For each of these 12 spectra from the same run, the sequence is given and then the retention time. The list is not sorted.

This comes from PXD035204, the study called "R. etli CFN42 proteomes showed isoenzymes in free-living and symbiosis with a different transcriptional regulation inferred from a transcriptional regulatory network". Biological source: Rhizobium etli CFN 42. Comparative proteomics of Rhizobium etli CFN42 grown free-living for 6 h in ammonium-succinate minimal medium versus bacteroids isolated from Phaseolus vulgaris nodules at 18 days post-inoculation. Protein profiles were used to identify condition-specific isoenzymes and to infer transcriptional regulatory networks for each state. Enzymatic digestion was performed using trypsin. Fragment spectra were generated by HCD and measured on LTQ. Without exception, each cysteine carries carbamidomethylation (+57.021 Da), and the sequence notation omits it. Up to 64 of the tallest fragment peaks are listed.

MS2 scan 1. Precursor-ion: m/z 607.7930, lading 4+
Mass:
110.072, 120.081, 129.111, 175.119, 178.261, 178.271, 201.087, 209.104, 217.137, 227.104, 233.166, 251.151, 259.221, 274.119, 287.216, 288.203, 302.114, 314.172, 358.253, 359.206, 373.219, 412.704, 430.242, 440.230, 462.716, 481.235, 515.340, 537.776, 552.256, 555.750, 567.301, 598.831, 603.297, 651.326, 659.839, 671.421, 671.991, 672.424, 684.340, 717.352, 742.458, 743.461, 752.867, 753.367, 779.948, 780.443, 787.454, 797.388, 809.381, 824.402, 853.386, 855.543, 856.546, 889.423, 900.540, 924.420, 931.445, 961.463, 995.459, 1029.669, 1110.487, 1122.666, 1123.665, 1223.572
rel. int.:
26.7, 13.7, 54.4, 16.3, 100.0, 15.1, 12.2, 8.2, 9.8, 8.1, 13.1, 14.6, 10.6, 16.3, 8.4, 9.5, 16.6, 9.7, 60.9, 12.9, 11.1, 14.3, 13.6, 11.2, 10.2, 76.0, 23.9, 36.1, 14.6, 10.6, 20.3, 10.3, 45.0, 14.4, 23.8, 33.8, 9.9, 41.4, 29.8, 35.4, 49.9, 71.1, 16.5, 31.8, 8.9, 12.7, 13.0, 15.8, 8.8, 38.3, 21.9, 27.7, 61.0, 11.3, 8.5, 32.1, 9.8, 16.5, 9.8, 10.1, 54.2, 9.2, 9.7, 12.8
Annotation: 175.119 y1 | 359.206 y3 | 430.242 y4 | 567.301 y5 | 753.367 y7 | 824.402 y8 | 412.704 y8++ | 961.463 y9 | 481.235 y9++ | 537.776 y10++ | 603.297 y11++ | 659.839 y12++ | 440.230 y12+++ | 717.352 y13++ | 752.867 y14++ | 889.423 y17++ | 671.991 y19+++ | 302.114 b2 | 552.256 b4 | 651.326 b5 | 853.386 b7 | 924.420 b8 | 462.716 b8++ | 995.459 b9 | 1110.487 b10 | 555.750 b10++ | 1223.572 b11 | 274.119 a2 | 209.104 internal HA | 251.151 internal LH | 110.072 imm H
Best candidate: DWLHVSDAADLMIHAADHASPR (prob. 99%)
RT: 150.9 min

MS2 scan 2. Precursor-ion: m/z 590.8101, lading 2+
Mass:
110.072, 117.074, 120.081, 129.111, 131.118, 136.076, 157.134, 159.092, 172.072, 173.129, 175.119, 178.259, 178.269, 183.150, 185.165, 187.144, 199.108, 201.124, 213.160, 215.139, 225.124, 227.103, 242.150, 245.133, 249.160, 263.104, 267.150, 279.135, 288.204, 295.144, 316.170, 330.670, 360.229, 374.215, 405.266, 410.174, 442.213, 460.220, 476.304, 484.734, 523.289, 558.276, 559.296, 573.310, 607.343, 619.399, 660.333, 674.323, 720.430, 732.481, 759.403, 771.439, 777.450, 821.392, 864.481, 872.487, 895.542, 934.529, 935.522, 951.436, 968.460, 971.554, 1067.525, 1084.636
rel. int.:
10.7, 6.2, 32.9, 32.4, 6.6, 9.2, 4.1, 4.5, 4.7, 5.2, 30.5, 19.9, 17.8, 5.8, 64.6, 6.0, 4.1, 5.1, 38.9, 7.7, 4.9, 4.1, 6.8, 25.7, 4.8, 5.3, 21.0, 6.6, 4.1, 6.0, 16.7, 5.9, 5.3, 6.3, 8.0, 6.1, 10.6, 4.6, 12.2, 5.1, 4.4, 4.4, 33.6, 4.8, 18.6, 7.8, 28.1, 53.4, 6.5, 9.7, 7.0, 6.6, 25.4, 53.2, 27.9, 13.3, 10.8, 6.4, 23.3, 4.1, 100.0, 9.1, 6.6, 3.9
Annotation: 175.119 y1 | 374.215 y3 | 559.296 y5 | 674.323 y6 | 821.392 y7 | 968.460 y8 | 484.734 y8++ | 1067.525 y9 | 213.160 b2 | 360.229 b3 | 951.436 y8-NH3 | 185.165 a2 | 263.104 internal FD | 267.150 internal FF-CO | 295.144 internal FF | 410.174 internal FFD | 120.081 imm F
Best candidate: LVFFDGQAQR (prob. 99%)
RT: 105.3 min

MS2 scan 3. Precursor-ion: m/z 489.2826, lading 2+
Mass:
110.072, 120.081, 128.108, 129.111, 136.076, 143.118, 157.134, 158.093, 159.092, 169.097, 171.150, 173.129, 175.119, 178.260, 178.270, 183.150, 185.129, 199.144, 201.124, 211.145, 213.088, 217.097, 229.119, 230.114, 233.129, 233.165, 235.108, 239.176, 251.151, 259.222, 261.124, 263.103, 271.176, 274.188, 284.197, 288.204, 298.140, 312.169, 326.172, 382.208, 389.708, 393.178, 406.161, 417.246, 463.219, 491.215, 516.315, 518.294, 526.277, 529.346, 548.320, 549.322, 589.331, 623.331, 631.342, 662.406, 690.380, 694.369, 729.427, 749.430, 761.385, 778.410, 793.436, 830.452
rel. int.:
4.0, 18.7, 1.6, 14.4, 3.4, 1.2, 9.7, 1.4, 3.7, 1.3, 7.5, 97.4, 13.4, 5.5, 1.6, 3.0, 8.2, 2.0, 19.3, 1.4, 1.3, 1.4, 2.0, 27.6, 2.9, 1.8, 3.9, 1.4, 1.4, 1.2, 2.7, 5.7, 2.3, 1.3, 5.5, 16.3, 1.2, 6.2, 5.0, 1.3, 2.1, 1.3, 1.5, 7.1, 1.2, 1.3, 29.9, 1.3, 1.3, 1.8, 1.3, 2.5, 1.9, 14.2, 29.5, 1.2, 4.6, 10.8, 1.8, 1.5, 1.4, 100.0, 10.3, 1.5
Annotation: 175.119 y1 | 526.277 y4 | 623.331 y5 | 312.169 y5++ | 694.369 y6 | 793.436 y7 | 185.129 b2 | 284.197 b3 | 158.093 y1-NH3 | 157.134 a2 | 120.081 imm F
Best candidate: ALVAPFGFR (prob. 99%)
RT: 129.2 min

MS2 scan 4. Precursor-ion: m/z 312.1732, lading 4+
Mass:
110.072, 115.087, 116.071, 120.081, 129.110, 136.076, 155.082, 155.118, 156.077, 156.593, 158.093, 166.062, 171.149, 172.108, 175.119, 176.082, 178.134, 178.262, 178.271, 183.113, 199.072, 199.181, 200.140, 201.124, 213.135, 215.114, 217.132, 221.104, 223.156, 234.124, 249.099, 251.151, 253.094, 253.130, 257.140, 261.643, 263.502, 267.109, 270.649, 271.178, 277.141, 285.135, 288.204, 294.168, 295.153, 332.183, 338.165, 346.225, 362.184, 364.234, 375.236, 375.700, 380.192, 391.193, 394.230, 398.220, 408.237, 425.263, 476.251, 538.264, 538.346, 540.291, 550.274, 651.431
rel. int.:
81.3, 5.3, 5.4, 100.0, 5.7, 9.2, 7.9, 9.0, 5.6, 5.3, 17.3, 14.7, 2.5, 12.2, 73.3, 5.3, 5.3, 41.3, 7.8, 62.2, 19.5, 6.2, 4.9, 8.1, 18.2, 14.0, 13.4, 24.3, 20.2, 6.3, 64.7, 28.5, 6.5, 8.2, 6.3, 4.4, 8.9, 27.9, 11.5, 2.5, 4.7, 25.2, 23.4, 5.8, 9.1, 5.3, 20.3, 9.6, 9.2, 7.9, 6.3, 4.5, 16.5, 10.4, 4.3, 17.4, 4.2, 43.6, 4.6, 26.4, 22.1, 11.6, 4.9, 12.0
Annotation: 175.119 y1 | 288.204 y2 | 425.263 y3 | 213.135 y3++ | 540.291 y4 | 270.649 y4++ | 267.109 b2 | 380.192 b3 | 158.093 y1-NH3 | 271.178 y2-NH3 | 408.237 y3-NH3 | 261.643 y4-H2O++ | 375.700 y6-NH3++ | 249.099 b2-H2O | 362.184 b3-H2O | 110.072 imm H
Best candidate: EHIVNLDHLR (prob. 99%)
RT: 60.5 min

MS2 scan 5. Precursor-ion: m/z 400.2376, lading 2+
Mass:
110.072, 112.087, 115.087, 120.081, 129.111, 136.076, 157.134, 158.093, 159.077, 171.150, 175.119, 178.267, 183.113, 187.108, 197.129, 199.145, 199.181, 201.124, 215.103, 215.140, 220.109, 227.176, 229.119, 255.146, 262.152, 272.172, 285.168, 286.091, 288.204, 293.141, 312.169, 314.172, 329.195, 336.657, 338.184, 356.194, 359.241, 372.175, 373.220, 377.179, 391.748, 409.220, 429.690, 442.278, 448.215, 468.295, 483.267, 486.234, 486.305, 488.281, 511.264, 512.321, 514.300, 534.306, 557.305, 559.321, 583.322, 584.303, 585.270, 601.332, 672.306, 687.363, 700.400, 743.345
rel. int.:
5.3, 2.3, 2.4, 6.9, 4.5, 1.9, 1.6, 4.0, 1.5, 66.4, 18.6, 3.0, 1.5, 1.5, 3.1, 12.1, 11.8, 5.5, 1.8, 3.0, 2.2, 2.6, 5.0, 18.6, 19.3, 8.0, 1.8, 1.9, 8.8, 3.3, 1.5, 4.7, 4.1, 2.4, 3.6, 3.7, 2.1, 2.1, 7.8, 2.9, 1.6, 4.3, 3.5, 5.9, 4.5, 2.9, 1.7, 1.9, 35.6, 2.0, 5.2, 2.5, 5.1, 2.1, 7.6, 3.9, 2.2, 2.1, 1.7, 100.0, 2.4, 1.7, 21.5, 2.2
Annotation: 175.119 y1 | 272.172 y2 | 373.220 y3 | 486.305 y4 | 601.332 y5 | 700.400 y6 | 199.145 b2 | 314.172 b3 | 158.093 y1-NH3 | 255.146 y2-NH3 | 356.194 y3-NH3 | 468.295 y4-H2O | 583.322 y5-H2O | 584.303 y5-NH3 | 171.150 a2 | 187.108 internal VD-CO | 197.129 internal IT-H2O | 201.124 internal DI-CO | 215.103 internal VD | 215.140 internal IT | 229.119 internal DI | 112.087 imm R-NH3
Best candidate: VVDITPR (prob. 99%)
RT: 52.2 min

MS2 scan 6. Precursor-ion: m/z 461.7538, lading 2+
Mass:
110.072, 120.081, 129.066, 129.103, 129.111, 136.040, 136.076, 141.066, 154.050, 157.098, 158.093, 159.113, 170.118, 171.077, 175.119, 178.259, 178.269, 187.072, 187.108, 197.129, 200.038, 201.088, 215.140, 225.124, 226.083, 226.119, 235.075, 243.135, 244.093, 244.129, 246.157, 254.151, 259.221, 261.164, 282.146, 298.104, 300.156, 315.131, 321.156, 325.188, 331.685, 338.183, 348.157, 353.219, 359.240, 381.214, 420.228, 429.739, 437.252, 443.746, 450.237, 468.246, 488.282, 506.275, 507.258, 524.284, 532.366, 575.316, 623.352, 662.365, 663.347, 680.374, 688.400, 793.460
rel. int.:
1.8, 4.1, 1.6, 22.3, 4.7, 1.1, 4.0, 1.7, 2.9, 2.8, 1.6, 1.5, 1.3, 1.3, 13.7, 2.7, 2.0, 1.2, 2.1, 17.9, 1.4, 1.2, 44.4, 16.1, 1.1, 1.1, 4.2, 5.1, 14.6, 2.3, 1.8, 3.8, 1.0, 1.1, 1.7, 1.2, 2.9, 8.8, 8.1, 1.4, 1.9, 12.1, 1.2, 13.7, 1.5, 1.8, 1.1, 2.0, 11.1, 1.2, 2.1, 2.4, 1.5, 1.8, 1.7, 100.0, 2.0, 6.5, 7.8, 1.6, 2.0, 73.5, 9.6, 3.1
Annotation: 175.119 y1 | 338.183 y2 | 437.252 y3 | 524.284 y4 | 623.352 y5 | 680.374 y6 | 793.460 y7 | 243.135 b2 | 300.156 b3 | 158.093 y1-NH3 | 321.156 y2-NH3 | 420.228 y3-NH3 | 506.275 y4-H2O | 507.258 y4-NH3 | 662.365 y6-H2O | 663.347 y6-NH3 | 331.685 y6-H2O++ | 225.124 b2-H2O | 282.146 b3-H2O | 381.214 b4-H2O | 468.246 b5-H2O | 215.140 a2 | 129.103 internal GV-CO | 157.098 internal GV | 159.113 internal VS-CO | 187.108 internal VS | 226.119 internal GVS-H2O | 244.129 internal GVS | 136.076 imm Y
Best candidate: ELGVSVYR (prob. 99%)
RT: 75.3 min

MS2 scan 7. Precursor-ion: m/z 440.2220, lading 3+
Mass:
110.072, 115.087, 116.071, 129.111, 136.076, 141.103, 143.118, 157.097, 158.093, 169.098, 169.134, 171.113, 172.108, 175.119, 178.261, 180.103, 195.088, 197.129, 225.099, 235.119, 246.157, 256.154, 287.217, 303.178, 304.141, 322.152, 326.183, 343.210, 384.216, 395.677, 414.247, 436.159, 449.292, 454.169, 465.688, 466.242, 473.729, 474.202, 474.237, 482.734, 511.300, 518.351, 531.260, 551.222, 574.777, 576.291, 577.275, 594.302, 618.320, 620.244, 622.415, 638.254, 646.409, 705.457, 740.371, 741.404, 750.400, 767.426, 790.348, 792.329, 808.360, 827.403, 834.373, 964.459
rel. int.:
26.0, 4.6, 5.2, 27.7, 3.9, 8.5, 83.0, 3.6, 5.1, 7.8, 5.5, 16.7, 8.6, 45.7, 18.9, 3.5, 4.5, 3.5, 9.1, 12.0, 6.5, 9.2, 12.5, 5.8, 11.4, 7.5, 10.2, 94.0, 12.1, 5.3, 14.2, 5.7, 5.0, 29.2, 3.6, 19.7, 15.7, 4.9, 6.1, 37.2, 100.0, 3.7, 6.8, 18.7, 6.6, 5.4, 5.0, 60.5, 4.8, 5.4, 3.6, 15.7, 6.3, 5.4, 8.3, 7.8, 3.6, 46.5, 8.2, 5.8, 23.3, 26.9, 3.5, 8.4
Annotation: 175.119 y1 | 246.157 y2 | 343.210 y3 | 172.108 y3++ | 414.247 y4 | 511.300 y5 | 256.154 y5++ | 740.371 y7 | 827.403 y8 | 964.459 y9 | 482.734 y9++ | 531.260 y10++ | 574.777 y11++ | 171.113 b2 | 808.360 b8 | 158.093 y1-NH3 | 326.183 y3-NH3 | 473.729 y9-H2O++ | 790.348 b8-H2O | 395.677 b8-H2O++ | 143.118 a2 | 141.103 internal PA-CO | 169.098 internal PA | 225.099 internal HS | 235.119 internal PH | 304.141 internal SPH-H2O | 322.152 internal SPH | 454.169 internal HSND | 551.222 internal PHSND | 110.072 imm H
Best candidate: GLSPHSNDPAPAR (prob. 99%)
RT: 33.3 min

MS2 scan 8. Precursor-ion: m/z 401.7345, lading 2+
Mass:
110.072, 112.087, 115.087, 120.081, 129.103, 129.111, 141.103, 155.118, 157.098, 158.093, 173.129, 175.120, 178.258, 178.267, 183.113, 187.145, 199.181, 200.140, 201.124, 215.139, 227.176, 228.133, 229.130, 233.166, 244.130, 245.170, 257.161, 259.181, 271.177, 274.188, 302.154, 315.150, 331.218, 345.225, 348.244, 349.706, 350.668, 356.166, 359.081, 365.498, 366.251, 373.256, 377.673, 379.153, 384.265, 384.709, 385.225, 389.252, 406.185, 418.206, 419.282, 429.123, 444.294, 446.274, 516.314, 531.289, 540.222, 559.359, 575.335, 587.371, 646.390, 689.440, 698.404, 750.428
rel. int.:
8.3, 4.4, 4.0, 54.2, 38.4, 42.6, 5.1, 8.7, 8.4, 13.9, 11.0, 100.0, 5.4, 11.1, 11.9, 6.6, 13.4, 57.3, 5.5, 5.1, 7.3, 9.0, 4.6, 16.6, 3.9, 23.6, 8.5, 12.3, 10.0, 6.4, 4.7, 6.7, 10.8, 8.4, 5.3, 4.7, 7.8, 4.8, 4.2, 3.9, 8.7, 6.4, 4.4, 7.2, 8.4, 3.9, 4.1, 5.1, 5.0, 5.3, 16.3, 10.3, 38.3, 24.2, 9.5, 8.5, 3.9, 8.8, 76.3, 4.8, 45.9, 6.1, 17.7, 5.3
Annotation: 175.120 y1 | 274.188 y2 | 373.256 y3 | 444.294 y4 | 575.335 y5 | 228.133 b2 | 158.093 y1-NH3 | 257.161 y2-NH3 | 200.140 a2 | 302.154 internal MAV | 112.087 imm R-NH3
Best candidate: NLMAVVR (prob. 98%)
RT: 75.0 min

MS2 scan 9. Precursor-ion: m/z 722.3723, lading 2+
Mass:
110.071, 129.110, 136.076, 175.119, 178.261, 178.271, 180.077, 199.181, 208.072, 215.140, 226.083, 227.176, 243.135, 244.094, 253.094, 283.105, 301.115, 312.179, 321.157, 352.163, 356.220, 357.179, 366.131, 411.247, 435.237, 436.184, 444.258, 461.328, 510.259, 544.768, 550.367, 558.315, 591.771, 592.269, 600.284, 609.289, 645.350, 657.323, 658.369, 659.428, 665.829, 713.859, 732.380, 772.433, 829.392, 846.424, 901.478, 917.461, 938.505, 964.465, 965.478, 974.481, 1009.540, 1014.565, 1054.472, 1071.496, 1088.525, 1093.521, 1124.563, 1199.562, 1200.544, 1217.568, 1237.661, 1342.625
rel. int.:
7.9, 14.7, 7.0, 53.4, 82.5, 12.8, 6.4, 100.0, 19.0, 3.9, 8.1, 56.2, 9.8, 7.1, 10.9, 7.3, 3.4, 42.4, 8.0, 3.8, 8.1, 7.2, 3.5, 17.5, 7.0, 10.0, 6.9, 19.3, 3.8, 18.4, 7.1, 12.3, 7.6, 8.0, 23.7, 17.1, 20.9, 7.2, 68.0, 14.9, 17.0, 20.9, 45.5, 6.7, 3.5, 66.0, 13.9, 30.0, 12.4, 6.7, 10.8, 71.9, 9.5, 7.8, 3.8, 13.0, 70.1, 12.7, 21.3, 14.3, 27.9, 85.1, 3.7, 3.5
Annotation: 175.119 y1 | 312.179 y2 | 411.247 y3 | 558.315 y4 | 645.350 y5 | 732.380 y6 | 846.424 y7 | 917.461 y8 | 974.481 y9 | 1088.525 y10 | 544.768 y10++ | 1217.568 y11 | 609.289 y11++ | 665.829 y12++ | 227.176 b2 | 356.220 b3 | 829.392 y7-NH3 | 1071.496 y10-NH3 | 1199.562 y11-H2O | 1200.544 y11-NH3 | 600.284 y11-H2O++ | 657.323 y12-NH3++ | 510.259 b5-NH3 | 199.181 a2 | 713.859 parent-NH3++ | 215.140 internal LE-CO | 226.083 internal EN-H2O | 243.135 internal LE | 244.094 internal EN | 283.105 internal ENG-H2O | 301.115 internal ENG | 357.179 internal LEN | 436.184 internal NSSF | 110.071 imm H
Best candidate: LLENGANSSFVHR (prob. 99%)
RT: 64.1 min

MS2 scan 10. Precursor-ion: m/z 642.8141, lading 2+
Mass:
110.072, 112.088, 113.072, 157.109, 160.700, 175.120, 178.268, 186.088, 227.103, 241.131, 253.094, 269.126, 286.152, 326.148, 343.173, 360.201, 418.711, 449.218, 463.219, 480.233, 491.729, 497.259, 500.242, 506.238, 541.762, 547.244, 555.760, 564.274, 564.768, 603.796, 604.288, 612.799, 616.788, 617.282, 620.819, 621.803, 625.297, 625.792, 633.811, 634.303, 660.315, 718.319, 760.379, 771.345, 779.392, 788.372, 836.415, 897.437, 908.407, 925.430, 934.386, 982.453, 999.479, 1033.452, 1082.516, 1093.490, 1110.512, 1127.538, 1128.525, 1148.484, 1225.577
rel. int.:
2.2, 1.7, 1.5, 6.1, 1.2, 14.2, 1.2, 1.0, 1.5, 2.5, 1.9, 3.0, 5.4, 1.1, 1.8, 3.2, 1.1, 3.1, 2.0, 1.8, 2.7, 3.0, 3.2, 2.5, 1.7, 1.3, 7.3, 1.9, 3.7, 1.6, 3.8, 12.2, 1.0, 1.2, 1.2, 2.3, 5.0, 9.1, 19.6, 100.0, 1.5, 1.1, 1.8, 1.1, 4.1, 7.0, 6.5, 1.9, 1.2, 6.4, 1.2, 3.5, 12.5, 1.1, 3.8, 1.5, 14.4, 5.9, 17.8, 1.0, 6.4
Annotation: 175.120 y1 | 360.201 y3 | 497.259 y4 | 779.392 y7 | 836.415 y8 | 418.711 y8++ | 999.479 y9 | 500.242 y9++ | 1128.525 y10 | 564.768 y10++ | 286.152 b2 | 449.218 b3 | 506.238 b4 | 660.315 b6 | 788.372 b7 | 925.430 b8 | 463.219 b8++ | 982.453 b9 | 491.729 b9++ | 1110.512 b10 | 555.760 b10++ | 157.109 y1-H2O | 343.173 y3-NH3 | 480.233 y4-NH3 | 269.126 b2-NH3 | 771.345 b7-NH3 | 908.407 b8-NH3 | 1093.490 b10-NH3 | 547.244 b10-NH3++ | 760.379 a7 | 897.437 a8 | 1082.516 a10 | 633.811 parent-H2O++ | 634.303 parent-NH3++ | 186.088 internal GQ | 110.072 imm H | 112.088 imm R-NH3
Best candidate: REYGPGQHGQR (prob. 99%)
RT: 26.5 min

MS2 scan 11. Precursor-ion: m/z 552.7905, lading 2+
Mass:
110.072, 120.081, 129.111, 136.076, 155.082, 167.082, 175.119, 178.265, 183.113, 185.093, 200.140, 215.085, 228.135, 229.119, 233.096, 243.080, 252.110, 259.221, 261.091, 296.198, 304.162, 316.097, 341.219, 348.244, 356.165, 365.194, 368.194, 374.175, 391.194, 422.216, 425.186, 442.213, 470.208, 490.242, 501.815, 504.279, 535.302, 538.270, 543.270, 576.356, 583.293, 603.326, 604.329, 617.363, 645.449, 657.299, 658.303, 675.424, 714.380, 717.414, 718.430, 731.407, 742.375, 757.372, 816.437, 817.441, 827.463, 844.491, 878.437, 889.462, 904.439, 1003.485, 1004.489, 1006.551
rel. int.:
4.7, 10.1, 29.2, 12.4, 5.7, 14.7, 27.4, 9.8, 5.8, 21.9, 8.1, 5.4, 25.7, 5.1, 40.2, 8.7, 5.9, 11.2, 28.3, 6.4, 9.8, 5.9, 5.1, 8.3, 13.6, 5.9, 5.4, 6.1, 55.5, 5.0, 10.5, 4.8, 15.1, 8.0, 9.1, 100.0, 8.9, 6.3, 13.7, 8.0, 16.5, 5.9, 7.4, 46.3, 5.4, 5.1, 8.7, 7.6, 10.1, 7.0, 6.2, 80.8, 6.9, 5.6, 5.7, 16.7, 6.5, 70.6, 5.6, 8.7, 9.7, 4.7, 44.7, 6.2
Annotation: 175.119 y1 | 304.162 y2 | 391.194 y3 | 504.279 y4 | 617.363 y5 | 731.407 y6 | 844.491 y7 | 261.091 b2 | 374.175 b3 | 714.380 b6 | 827.463 y7-NH3 | 243.080 b2-H2O | 356.165 b3-H2O | 470.208 b4-H2O | 583.293 b5-H2O | 233.096 a2 | 200.140 internal LN-CO | 228.135 internal LN | 341.219 internal LNI
Best candidate: EMLNILSER (prob. 99%)
RT: 116.1 min

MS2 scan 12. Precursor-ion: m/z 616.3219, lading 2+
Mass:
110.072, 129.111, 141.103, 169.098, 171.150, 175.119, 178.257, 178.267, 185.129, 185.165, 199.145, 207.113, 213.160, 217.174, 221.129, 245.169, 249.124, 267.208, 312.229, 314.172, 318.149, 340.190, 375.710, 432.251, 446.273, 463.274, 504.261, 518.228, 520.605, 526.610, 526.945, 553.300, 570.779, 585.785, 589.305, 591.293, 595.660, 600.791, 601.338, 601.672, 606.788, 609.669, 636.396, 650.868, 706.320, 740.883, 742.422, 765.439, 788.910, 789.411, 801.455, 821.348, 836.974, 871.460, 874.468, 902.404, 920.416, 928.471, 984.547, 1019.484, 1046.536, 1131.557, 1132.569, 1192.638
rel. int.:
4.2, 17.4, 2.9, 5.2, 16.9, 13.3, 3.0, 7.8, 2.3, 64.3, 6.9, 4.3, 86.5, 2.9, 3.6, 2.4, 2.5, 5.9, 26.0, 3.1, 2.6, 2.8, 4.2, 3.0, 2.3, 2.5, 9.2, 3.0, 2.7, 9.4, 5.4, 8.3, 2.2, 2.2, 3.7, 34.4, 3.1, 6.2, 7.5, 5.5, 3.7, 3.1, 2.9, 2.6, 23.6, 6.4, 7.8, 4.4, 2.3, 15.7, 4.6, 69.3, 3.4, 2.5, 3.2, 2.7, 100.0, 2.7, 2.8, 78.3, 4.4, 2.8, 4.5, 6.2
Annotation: 175.119 y1 | 504.261 y4 | 591.293 y5 | 706.320 y6 | 821.348 y7 | 920.416 y8 | 1019.484 y9 | 1132.569 y10 | 213.160 b2 | 312.229 b3 | 902.404 y8-H2O | 185.165 a2 | 171.150 internal VV-CO | 199.145 internal VV | 314.172 internal VVD
Best candidate: VLVVDDSPTMR (prob. 99%)
RT: 88.0 min